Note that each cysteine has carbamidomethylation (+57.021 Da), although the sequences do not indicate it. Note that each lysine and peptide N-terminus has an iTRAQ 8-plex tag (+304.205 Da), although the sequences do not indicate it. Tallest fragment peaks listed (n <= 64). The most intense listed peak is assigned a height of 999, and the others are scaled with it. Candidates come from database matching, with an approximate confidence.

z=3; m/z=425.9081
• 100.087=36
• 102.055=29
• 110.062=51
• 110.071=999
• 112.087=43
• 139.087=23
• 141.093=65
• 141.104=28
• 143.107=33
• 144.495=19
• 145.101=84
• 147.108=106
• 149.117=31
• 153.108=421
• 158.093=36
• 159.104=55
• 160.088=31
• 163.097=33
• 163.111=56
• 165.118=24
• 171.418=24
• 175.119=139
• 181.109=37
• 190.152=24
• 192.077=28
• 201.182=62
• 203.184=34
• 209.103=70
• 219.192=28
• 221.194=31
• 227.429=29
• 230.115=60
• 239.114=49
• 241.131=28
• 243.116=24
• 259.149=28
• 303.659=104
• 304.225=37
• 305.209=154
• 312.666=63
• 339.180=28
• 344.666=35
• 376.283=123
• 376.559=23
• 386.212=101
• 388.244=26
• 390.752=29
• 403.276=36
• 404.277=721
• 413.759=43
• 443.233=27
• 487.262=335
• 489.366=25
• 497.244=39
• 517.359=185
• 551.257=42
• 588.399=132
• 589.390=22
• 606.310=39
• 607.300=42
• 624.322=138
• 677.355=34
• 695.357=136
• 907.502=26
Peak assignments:
175.119 y1 +R
551.257 y4 +TQM[Oxidation]
344.666 y5^2+ +H
404.277 b1 +V
517.359 b2 +I
588.399 b3 +A
413.759 b5^2+ +HT
158.093 y1-NH3
386.212 y3-CH4SO
487.262 y4-CH4SO
624.322 y5-CH4SO
695.357 y6-CH4SO
376.283 a1
489.366 a2
181.109 internal-AH-CO
209.103 internal-AH
239.114 internal-HT
110.071 imm(H)
112.087 imm(R-NH3)
305.209 tag ion
Putative peptide: VIAHTQM[Oxidation]R
ID confidence: confident
Mods: oxidation on M7
Monoisotopic mass: 1274.7072 Da
Precursor error: -3.7 ppm
Backbone bonds with an ion: 6 of 7
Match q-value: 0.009
Taxon: Capra hircus
Neutral mass: 1274.702 Da
Residues whose order the peaks leave open: Q6-M7

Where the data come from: The material is from Capra hircus. Experimental condition: strain: Anhui white goat; material: ovary; itraq mix: prepubertal and pubertal ovaries. Proteins were subjected to digestion with trypsin. The peptides were measured on Q Exactive HF.